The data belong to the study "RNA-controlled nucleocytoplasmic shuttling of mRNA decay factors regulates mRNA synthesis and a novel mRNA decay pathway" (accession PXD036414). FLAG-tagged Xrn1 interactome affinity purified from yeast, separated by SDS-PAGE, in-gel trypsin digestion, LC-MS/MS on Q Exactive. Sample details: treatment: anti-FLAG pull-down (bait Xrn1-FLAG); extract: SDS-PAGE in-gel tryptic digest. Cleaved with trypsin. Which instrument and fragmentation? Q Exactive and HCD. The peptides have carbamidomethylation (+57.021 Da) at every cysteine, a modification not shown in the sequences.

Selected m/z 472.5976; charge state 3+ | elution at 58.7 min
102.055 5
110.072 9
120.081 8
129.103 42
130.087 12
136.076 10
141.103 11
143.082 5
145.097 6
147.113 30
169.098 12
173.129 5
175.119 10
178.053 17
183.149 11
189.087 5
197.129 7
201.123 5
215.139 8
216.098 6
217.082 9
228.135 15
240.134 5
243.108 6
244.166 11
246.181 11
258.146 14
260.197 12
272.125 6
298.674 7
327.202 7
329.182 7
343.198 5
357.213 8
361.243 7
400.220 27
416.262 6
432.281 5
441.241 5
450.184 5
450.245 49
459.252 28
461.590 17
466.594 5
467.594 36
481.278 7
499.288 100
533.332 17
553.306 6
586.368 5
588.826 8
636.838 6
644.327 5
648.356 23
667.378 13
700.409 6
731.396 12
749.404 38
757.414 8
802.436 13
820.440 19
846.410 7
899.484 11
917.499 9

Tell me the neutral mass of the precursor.
Applying (m/z − 1.00728) × 3 yields 1414.771 Da.

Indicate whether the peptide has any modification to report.
None.

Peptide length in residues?
Number of residues: 14.

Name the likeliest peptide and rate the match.
1. KEAAVPATDTATIK, 99%

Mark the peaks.
| m/z | ion |
|---|---|
| 102.055 | immonium E |
| 129.103 | y1-H2O |
| 130.087 | y1-NH3 |
| 141.103 | PA-CO internal |
| 143.082 | AA internal |
| 147.113 | y1 |
| 169.098 | PA internal |
| 189.087 | TD-CO internal |
| 197.129 | VP internal |
| 215.139 | TI internal |
| 217.082 | TD internal |
| 240.134 | b2-H2O |
| 258.146 | b2 |
| 260.197 | y2 |
| 272.125 | EAA internal |
| 298.674 | b6²⁺ |
| 329.182 | b3 |
| 361.243 | y3 |
| 400.220 | b4 |
| 432.281 | y4 |
| 450.245 | y9-H2O²⁺ |
| 459.252 | y9²⁺ |
| 466.594 | prec-H2O³⁺ |
| 481.278 | b5-H2O |
| 499.288 | b5 |
| 533.332 | y5 |
| 648.356 | y6 |
| 667.378 | b7 |
| 731.396 | y7-H2O |
| 749.404 | y7 |
| 802.436 | y8-H2O |
| 820.440 | y8 |
| 899.484 | y9-H2O |
| 917.499 | y9 |

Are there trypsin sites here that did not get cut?
missed=1; after K1.

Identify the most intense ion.
m/z 499.288, ion b5, the first 5 residues (KEAAV), charge 1+.